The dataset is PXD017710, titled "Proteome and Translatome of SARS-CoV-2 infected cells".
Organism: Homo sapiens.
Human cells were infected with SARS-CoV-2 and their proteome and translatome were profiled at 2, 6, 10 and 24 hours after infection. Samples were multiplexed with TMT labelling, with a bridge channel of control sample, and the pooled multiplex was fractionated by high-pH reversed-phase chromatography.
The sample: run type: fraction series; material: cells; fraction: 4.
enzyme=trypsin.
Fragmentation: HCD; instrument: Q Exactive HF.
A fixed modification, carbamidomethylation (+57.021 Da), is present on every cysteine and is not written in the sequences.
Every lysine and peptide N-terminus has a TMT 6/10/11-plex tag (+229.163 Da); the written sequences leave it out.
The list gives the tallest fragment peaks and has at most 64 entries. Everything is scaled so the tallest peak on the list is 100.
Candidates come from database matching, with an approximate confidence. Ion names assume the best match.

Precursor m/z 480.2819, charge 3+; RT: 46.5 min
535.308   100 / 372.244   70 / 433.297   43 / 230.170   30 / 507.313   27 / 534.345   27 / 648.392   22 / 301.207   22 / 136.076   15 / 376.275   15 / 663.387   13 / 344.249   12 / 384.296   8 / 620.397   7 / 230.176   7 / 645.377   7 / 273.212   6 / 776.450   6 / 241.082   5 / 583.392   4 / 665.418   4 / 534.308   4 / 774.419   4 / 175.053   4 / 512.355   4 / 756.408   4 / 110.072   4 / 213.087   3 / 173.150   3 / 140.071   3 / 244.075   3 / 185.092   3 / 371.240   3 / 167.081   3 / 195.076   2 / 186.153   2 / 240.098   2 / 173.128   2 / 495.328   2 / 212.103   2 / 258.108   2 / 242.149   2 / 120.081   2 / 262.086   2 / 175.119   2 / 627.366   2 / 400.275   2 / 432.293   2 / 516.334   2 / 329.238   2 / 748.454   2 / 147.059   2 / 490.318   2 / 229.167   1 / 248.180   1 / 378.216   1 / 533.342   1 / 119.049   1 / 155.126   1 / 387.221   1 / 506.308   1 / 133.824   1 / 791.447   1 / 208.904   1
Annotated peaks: 136.076 immonium Y, 230.170 intact tag, 240.098 QE-H2O internal, 242.149 LQ internal, 258.108 QE internal, 273.212 a1, 301.207 b1, 344.249 a2, 372.244 b2, 376.275 y1, 387.221 y5-H2O 2+, 433.297 y2, 507.313 a3, 516.334 y3-H2O, 534.345 y3, 535.308 b3, 620.397 a4, 645.377 y4-H2O, 648.392 b4, 663.387 y4, 748.454 a5, 774.419 y5-NH3, 776.450 b5, 791.447 y5
Peptide candidates: {"AAYLQETGK": 0.99}
Mods: only the fixed ones; Theoretical neutral mass: 1437.8233 Da; Precursor mass error: +0.4 ppm; Explained intensity: 80%; Bonds covered: 8 of 8; Protein match: Annexin A1 (ANXA1, P04083); Precursor neutral mass: 1437.824 Da; Order not shown by the fragments: none